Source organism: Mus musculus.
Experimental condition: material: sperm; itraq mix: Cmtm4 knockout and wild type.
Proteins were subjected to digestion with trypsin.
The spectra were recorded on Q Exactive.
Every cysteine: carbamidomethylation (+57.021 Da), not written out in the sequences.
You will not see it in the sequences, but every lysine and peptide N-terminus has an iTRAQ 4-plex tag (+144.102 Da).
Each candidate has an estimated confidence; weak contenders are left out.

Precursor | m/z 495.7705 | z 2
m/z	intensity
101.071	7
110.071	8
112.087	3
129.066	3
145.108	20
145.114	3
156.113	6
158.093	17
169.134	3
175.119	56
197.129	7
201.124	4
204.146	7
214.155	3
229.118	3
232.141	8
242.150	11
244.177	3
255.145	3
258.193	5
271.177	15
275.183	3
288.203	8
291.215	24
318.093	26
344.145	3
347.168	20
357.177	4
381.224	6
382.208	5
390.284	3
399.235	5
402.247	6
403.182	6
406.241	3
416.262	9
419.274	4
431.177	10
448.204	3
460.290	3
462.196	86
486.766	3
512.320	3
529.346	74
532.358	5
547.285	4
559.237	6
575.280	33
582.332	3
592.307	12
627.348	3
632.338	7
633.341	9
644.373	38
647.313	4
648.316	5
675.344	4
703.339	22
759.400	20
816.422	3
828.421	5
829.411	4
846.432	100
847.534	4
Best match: TAVLDGDR
Estimated confidence: 50%
Measured neutral mass: 989.526 Da
Matched peaks: 112.087 imm R-17, 145.108 tag ion, 158.093 y(1)-17, 175.119 y(1), 201.124 internal LD-28, 229.118 internal LD, 347.168 y(3), 416.262 b(3), 462.196 y(4), 486.766 p-18(2+), 529.346 b(4), 575.280 y(5), 644.373 b(5), 816.422 b(7)